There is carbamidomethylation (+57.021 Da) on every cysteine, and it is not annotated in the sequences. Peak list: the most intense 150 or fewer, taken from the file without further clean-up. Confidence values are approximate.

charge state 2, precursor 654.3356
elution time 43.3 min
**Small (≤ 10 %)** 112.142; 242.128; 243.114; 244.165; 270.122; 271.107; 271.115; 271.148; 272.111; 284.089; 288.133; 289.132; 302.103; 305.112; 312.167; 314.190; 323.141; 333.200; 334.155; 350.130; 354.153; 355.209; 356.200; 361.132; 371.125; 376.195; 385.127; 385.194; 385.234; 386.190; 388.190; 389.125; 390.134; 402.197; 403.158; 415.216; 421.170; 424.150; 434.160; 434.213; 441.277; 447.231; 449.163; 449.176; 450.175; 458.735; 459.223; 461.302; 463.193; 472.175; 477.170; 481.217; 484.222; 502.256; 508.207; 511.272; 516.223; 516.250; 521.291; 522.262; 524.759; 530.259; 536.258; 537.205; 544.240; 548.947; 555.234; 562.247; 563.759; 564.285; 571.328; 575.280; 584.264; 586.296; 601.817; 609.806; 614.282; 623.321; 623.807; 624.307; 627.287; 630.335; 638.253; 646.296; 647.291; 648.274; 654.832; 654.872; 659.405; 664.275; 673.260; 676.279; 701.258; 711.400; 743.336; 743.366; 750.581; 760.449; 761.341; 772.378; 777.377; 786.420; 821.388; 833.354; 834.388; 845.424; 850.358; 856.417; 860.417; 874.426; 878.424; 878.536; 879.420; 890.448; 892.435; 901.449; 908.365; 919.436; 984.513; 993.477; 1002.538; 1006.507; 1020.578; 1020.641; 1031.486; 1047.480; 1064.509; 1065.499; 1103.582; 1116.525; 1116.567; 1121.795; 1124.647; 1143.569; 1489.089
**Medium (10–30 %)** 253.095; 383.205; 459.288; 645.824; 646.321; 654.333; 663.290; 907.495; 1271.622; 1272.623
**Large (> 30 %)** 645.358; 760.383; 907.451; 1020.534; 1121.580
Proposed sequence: WTLFDGESKPK
Confidence in the match: 0.99
Could also be: none in contention
Chemical formula: C61H90N14O18
Matched intensity: 48%
Bond coverage: 7 of 10
Precursor neutral mass: 1306.657 Da
Order not fixed by the main ion series: G6-E7, S8-K9, P10-K11
Peak identities: y2+ at 244.165, b2-H2O+ at 270.122, b2+ at 288.133, b3-H2O+ at 383.205, internal-GESK at 402.197, y4-H2O+ at 441.277, internal-FDGE at 449.163, y4+ at 459.288, y9-NH3++ at 502.256, y6+ at 645.358, prec-NH3++ at 645.824, prec-NH3++ isotope at 646.321, prec++ at 654.333, prec++ isotope at 654.832, y7+ at 760.383, y8+ at 907.451, y9+ at 1020.534, b9-NH3+ at 1047.480, b9+ at 1064.509, y10-H2O+ at 1103.582, y10+ at 1121.580

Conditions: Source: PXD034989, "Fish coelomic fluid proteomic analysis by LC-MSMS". Protein cleavage by trypsin. Run on timsTOF Pro.